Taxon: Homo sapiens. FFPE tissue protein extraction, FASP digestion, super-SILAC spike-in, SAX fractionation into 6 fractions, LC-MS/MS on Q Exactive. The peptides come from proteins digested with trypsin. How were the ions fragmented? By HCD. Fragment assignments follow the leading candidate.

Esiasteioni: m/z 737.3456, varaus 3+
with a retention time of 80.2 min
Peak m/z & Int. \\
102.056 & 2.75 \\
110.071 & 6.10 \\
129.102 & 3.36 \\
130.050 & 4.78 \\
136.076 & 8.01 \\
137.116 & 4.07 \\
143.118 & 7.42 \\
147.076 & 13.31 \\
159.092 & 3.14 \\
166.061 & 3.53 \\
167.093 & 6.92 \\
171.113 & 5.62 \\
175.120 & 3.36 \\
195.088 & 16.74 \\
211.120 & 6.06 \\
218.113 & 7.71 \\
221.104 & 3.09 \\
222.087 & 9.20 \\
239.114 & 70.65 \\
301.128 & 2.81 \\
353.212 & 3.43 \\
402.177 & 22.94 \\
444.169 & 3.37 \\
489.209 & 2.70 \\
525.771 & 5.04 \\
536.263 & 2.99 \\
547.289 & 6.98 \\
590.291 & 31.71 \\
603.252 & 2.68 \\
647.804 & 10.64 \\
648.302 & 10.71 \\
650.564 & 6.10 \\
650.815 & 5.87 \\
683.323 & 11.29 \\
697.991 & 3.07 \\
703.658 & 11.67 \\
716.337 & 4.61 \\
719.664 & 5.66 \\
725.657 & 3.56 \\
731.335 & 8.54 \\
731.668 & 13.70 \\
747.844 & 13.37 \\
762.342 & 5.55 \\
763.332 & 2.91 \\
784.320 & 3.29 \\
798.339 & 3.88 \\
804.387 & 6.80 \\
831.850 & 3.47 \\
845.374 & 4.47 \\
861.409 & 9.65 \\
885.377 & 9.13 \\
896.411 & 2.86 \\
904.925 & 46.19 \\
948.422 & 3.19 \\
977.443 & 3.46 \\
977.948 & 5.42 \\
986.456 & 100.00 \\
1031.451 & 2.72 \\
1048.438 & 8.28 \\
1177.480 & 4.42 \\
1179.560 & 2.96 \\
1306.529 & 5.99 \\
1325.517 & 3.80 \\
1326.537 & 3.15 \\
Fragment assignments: {"y1 +R": 175.120, "y5^2": 353.212, "y8^2 +SEE": 525.771, "y9^2 +E": 590.291, "y10^2 +N(+0.98)": 647.804, "y11^2 +A": 683.323, "y12^2 +E": 747.844, "y13^2 +I": 804.387, "y14^2 +N": 861.409, "y15^2 +S": 904.925, "y16^2 +Y": 986.456, "y17^3 +H": 703.658, "b2 +TH": 239.114, "b3 +Y": 402.177, "b4 +S": 489.209, "b5 +N": 603.252, "b6 +I": 716.337, "b7 +E": 845.374, "b9 +AN(+0.98)": 1031.451, "y15-NH3^2": 896.411, "y16-H2O^2": 977.443, "y16-NH3^2": 977.948, "b2-H2O": 221.104, "a2": 211.120, "prec-H2O^3": 731.335, "prec-NH3^3": 731.668, "internal HY": 301.128, "E immonium": 102.056, "H immonium": 110.071, "Y immonium": 136.076, "y10^2 13C": 648.302}
Rank 1: THYSNIEAN(+0.98)ESEEVRQFR 99%
Formula: C93H140N28O35
Precursor mass error: +5.1 ppm
From protein: Calpain small subunit 1 (CAPNS1, P04632)
Species: Homo sapiens
Neutral mass: 2209.015 Da